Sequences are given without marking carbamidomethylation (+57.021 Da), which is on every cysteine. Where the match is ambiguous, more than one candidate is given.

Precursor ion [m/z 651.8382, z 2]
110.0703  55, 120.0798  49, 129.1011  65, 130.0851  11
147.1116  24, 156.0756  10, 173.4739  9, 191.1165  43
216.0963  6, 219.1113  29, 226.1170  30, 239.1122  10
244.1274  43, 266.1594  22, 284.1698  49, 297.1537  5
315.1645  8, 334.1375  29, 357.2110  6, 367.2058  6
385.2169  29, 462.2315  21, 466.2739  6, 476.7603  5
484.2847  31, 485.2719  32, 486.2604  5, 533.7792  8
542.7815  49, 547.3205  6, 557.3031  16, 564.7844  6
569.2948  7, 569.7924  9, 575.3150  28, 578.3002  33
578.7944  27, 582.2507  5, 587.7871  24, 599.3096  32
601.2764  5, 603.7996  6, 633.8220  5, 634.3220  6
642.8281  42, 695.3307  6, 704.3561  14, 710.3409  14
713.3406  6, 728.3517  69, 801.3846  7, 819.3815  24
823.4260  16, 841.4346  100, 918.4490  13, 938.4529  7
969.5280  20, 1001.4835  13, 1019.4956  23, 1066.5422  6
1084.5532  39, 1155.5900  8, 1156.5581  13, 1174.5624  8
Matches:
* FADKLEDVTHK (confident)
Mods: none; Chemical formula: C58H91N15O19; Mass error: +0.2 ppm; Protein match: Phosphorylase b kinase regulatory subunit (ROHU_015029, A0A498NR97); Protein positions: 47-57
Ions assigned:
- immonium H, 110.0703
- immonium F, 120.0798
- y_1-18, 129.1011
- y_1-17, 130.0851
- y_1, 147.1116
- a_2, 191.1165
- b_2, 219.1113
- internal-TH, 239.1122
- internal-DK, 244.1274
- y_2-18, 266.1594
- y_2, 284.1698
- internal-ADK, 315.1645
- b_3, 334.1375
- internal-DKL, 357.2110
- y_3-18, 367.2058
- y_3, 385.2169
- b_4, 462.2315
- y_4-18, 466.2739
- y_8-17(2+), 476.7603
- y_4, 484.2847
- y_8(2+), 485.2719
- y_9-18(2+), 533.7792
- y_9(2+), 542.7815
- a_5, 547.3205
- b_5-18, 557.3031
- y_10-18(2+), 569.2948
- y_10-17(2+), 569.7924
- b_5, 575.3150
- y_10(2+), 578.3002
- y_5, 599.3096
- prec-18(2+), 642.8281
- b_6, 704.3561
- y_6-18, 710.3409
- y_6, 728.3517
- b_7, 819.3815
- y_7-18, 823.4260
- y_7, 841.4346
- b_8, 918.4490
- y_8, 969.5280
- b_9-18, 1001.4835
- b_9, 1019.4956
- y_9-18, 1066.5422
- y_9, 1084.5532
- y_10, 1155.5900
- b_10, 1156.5581

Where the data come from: The sample was sourced from Labeo rohita. Proteomic comparison of intestine tissue of Labeo rohita (rohu) infected with Aeromonas hydrophila versus PBS-injected controls, sampled 48 hours after challenge. Label-free discovery proteomics on four pooled samples per group, with targeted SRM validation. Digestion protease: trypsin. Run on Orbitrap Fusion, fragmented with HCD.